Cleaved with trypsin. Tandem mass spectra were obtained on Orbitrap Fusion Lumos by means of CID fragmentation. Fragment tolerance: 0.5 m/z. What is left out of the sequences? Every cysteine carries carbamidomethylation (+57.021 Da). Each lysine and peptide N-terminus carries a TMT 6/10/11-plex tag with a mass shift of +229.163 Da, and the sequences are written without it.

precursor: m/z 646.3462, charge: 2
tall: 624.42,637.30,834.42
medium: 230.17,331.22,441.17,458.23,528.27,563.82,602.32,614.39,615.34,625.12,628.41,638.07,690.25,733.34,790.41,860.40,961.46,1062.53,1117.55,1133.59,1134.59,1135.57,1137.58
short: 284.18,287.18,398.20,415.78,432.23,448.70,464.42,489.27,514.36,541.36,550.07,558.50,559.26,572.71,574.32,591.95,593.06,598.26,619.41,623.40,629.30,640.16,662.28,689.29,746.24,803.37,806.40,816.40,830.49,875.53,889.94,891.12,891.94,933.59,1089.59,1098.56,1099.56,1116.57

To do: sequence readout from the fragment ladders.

Neutral mass 1290.678 Da (precursor m/z 646.3462, 2+).

y fragments, read from the C-terminus, starting with one water and one proton (19.018):
y? 458.23: +439.21 = a gap, left open
y? 559.26: +101.03 = T
y? 690.25: +130.99 = M
y? 803.37: +113.12 = L/I
y? 860.40: +57.03 = G
y? 961.46: +101.06 = T
The gap from the last y ion to the whole peptide (MH+) is 330.23, which corresponds to T with the terminal +229.16

b-ion ladder, read starting at the N-terminus, from a single proton (1.007):
b1 331.22: +330.21 = T with the terminal +229.16
b2 432.23: +101.01 = T
b3 489.27: +57.04 = G
b4 602.32: +113.05 = L/I
b5 733.34: +131.02 = M
b6 834.42: +101.08 = T
b? 1117.55: +283.13 = perhaps P + W (order unknown)
How far from the last b ion to MH+ minus water? 156.12 = R

Partial sequence: TTGLMT[gap 283.13]R. Any L could be I.

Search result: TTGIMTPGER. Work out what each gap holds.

283.13: PGE, 283.117 by calculation
Peptide mass: 1290.680 Da (calculated).

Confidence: 0.99
Fragment assignments: 458.23: y4 | 559.26: y5 | 690.25: y6 | 803.37: y7 | 860.40: y8 | 961.46: y9 | 331.22: b1 | 432.23: b2 | 489.27: b3 | 602.32: b4 | 733.34: b5 | 834.42: b6 | 1117.55: b9 | 287.18: y2-NH3 | 441.17: y4-NH3 | 816.40: b6-H2O | 1099.56: b9-H2O | 574.32: a4 | 806.40: a6 | 1089.59: a9 | 637.30: prec-H2O(2+)